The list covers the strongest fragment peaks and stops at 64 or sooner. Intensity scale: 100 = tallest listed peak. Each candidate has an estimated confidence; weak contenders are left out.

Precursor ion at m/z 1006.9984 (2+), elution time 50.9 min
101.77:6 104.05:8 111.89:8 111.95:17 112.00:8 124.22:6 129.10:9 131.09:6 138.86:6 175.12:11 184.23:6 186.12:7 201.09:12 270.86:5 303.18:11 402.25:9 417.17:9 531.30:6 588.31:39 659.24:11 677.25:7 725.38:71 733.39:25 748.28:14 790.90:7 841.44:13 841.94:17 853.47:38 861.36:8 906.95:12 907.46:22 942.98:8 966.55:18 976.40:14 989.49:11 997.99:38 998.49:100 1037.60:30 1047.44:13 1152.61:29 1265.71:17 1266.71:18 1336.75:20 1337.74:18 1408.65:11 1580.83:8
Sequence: EAMTDEALDALKHGEVQR
Certainty: 99%
Next best: none in contention
Mods: none
Formula: C83H137N25O31S
Calculated monoisotopic mass: 2011.9633 Da
Share of listed intensity explained: 85%
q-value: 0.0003
Source protein: YfdX protein (C3Y92_06060, A0A4P6HNT1)
Termini: one end was not made by the enzyme
Order not shown by the fragments: E1-A2
Ion assignments: prec-17(2+) 998.49, y_6 725.38, y_5 588.31, prec-18(2+) 997.99, y_7 853.47, y_9 1037.60, y_10 1152.61, y_13(2+) 733.39, y_16(2+) 13C 907.46, y_12 1336.75, y_11 13C 1266.71, y_8 966.55, y_11 1265.71, y_15(2+) 13C 841.94, b_7 748.28, b_9 976.40, b_10 1047.44, y_15(2+) 841.44, y_16(2+) 906.95, b_2 201.09, y_1 175.12, y_2 303.18, b_6-18 659.24, b_13-17 1408.65, y_3 402.25, int(TDEA) 417.17, y_14 1580.83, imm(M) 104.05, b_8 861.36, y_14(2+) 790.90, b_6 677.25, y_4 531.30

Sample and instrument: Sample details: material: cells; genotype: wild type; treatment: electron donor: methanol; dose: 20 mM; medium: sulfate basal medium with cobalt and vitamin B12; time: mid-exponential phase. Proteins were cut into peptides with trypsin. Instrument = Orbitrap Exploris 480; fragmentation = HCD.